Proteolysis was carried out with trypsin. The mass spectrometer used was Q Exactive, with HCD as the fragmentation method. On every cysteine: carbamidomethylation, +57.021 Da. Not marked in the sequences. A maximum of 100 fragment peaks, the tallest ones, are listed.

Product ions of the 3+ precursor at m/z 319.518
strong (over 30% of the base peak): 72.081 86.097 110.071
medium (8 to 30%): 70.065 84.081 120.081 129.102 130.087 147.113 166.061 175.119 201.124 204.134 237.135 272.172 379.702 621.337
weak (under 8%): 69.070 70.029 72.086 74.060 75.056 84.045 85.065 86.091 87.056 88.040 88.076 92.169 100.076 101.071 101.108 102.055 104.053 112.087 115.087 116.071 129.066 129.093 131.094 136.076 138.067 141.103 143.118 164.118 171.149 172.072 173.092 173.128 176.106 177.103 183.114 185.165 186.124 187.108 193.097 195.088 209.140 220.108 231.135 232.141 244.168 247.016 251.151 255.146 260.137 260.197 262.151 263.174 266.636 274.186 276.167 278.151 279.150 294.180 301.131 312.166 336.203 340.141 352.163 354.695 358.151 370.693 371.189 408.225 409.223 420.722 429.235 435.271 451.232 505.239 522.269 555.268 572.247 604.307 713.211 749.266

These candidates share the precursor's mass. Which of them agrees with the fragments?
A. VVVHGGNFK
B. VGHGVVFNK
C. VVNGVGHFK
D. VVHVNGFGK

Candidate D.

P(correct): 0.99
Fragment annotation:
72.081,imm V
74.060,y1++
84.081,imm K-NH3
87.056,imm N
101.108,imm K
110.071,imm H
120.081,imm F
129.102,y1-H2O+
130.087,y1-NH3+
147.113,y1+
171.149,a2+
172.072,int(NG)
176.106,y3++
186.124,y2-H2O+
187.108,y2-NH3+
204.134,y2+
209.140,int(VH-CO)
237.135,int(VH)
336.203,b3+
371.189,y7-NH3++
379.702,y7++
408.225,y4+
420.722,y8-NH3++
429.235,y8++
435.271,b4+
505.239,y5-NH3+
522.269,y5+
604.307,y6-NH3+
621.337,y6+